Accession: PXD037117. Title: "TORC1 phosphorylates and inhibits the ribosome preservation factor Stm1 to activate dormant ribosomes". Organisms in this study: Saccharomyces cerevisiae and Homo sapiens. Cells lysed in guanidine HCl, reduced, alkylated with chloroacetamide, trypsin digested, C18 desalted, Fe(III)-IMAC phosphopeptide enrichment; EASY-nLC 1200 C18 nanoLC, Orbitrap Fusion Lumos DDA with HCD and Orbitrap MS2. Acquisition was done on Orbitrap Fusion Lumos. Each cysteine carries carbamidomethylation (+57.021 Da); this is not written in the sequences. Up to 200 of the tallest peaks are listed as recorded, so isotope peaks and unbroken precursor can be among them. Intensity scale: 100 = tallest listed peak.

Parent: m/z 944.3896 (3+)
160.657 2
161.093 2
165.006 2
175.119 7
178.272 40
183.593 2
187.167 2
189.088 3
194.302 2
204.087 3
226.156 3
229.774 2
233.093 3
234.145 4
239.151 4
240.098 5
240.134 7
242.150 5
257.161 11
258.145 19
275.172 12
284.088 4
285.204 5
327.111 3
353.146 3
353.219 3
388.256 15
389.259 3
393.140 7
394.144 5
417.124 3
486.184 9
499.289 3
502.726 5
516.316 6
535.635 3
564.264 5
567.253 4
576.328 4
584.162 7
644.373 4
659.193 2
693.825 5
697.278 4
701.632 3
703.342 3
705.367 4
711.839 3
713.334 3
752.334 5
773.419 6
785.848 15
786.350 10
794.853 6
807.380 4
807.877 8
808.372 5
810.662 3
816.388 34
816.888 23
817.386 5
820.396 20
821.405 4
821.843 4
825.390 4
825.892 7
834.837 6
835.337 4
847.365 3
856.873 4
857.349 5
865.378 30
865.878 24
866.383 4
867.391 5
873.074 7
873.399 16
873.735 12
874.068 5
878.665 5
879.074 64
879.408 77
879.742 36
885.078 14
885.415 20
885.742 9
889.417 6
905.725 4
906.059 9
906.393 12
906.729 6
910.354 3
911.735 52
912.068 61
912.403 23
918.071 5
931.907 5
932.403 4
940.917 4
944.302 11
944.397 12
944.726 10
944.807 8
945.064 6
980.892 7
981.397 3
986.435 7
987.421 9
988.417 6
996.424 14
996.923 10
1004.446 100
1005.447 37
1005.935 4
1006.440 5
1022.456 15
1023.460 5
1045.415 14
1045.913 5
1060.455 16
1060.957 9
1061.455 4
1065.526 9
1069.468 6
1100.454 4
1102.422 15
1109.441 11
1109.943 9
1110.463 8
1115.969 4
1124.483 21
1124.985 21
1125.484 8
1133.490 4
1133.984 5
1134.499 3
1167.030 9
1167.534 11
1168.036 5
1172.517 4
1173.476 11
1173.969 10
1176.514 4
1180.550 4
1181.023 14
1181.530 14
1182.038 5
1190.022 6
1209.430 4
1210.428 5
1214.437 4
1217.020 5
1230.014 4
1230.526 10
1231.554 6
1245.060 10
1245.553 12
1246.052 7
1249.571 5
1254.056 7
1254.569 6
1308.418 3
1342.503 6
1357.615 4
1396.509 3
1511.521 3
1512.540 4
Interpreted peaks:
- 275.17: y2 +QK
- 388.26: y3 +L
- 516.32: y4 +Q
- 644.37: y5 +Q
- 773.42: y6 +E
- 1065.53: y8 +YE
- 1180.55: y9 +D
- 752.33: y11^2 +RS(ph)
- 865.38: y13^2 +PE
- 285.20: b2 +RK
- 576.33: b4 +YQ
- 705.37: b5 +E
- 820.40: b6 +D
- 1102.42: b8 +S(ph)D
- 257.16: y2-18
- 258.15: y2-17
- 499.29: y4-17
- 1249.57: y10-98
- 703.34: y11-98^2
- 816.39: y13-98^2
- 856.87: y13-17^2
- 889.42: b7-98
- 1004.45: b8-98
- 502.73: b8-98^2
- 1230.53: b10-98
- 693.83: b11-98^2
- 834.84: b13-98^2
- 980.89: b15-98^2
- 1045.42: b16-98^2
- 1109.44: b17-98^2
- 1173.48: b18-98^2
- 1230.01: b19-98^2
- 911.74: parent-98^3
- 944.40: parent^3
- 242.15: internal QL
- 389.26: y3+i
- 816.89: y13-98^2+i
- 817.39: y13-98^2+2i
- 821.41: b6+i
- 835.34: b13-98^2+i
- 865.88: y13^2+i
- 866.38: y13^2+2i
- 912.07: parent-98^3+i
- 912.40: parent-98^3+2i
- 944.73: parent^3+i
- 945.06: parent^3+2i
- 981.40: b15-98^2+i
- 1005.45: b8-98+i
- 1006.44: b8-98+2i
- 1045.91: b16-98^2+i
- 1109.94: b17-98^2+i
- 1110.46: b17-98^2+2i
- 1173.97: b18-98^2+i
Proposed peptide: RKYQEDS(ph)DPERS(ph)DYEEQQLQK (0.99)
Modifications: phosphorylation on S7 and phosphorylation on S12; Molecular formula: C111H173N33O50P2; Monoisotopic mass: 2830.1484 Da; Precursor mass error: -0.5 ppm; Bond coverage: 13 of 20; Neutral mass: 2830.147 Da; Order not shown by the fragments: R1-K2, Y3-Q4, S7-D8, P9-E10, R11-S12, Y14-E15, Q20-K21